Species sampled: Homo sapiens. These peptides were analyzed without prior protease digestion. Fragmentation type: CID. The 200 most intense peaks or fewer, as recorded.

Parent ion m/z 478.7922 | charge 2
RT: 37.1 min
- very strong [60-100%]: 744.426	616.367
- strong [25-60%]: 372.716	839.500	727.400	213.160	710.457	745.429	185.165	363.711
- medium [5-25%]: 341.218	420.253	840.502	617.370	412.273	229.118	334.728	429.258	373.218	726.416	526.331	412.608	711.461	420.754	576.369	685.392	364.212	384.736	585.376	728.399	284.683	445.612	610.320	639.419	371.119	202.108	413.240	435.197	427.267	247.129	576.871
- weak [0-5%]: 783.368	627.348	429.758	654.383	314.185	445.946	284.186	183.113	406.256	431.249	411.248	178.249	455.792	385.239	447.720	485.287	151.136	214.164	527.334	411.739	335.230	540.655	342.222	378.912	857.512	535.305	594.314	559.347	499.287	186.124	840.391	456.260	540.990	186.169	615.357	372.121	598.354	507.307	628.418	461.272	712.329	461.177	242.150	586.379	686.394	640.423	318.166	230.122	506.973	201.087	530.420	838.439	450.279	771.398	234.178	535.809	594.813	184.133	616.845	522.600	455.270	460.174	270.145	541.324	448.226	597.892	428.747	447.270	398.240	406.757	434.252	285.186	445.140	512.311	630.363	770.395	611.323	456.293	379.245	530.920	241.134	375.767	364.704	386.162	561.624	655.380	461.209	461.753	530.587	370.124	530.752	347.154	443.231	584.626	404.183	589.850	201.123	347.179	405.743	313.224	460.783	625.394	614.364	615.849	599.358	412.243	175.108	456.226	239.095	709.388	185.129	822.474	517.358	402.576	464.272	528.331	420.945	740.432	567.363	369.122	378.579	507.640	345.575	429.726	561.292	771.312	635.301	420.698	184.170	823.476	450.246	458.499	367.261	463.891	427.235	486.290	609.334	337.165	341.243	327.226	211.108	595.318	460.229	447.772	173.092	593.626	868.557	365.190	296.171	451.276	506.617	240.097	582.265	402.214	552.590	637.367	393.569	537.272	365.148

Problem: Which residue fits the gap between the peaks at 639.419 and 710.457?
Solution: Observed 71.038, residue mass 71.037, matched to alanine (A).

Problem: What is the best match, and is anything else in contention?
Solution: VLQGKLAEV
Certainty: confident, 99%

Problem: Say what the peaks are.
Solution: {"247.129": "y2", "318.166": "y3", "431.249": "y4", "559.347": "y5", "616.367": "y6", "744.426": "y7", "372.716": "y7++", "857.512": "y8", "429.258": "y8++", "213.160": "b2", "341.218": "b3", "398.240": "b4", "526.331": "b5", "639.419": "b6", "710.457": "b7", "839.500": "b8", "420.253": "b8++", "229.118": "y2-H2O", "413.240": "y4-H2O", "598.354": "y6-H2O", "726.416": "y7-H2O", "727.400": "y7-NH3", "363.711": "y7-H2O++", "822.474": "b8-NH3", "411.248": "b8-H2O++", "411.739": "b8-NH3++", "185.165": "a2", "313.224": "a3", "173.092": "int AE-CO", "185.129": "int LA", "186.124": "int GK", "201.087": "int AE", "242.150": "int LQ", "314.185": "int QGK", "427.267": "int LQGK", "186.169": "a2 M+1", "214.164": "b2 M+1", "230.122": "y2-H2O M+1", "342.222": "b3 M+1", "364.212": "y7-H2O++ M+1", "373.218": "y7++ M+1", "412.243": "b8-NH3++ M+1", "420.754": "b8++ M+1", "429.758": "y8++ M+1", "527.334": "b5 M+1", "599.358": "y6-H2O M+1", "617.370": "y6 M+1", "640.423": "b6 M+1", "711.461": "b7 M+1", "728.399": "y7-NH3 M+1", "745.429": "y7 M+1", "823.476": "b8-NH3 M+1", "840.502": "b8 M+1"}

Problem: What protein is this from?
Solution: Microtubule-actin cross-linking factor 1, isoforms 1/2/3/4/5 (MACF1, Q9UPN3), residues 4190 to 4198.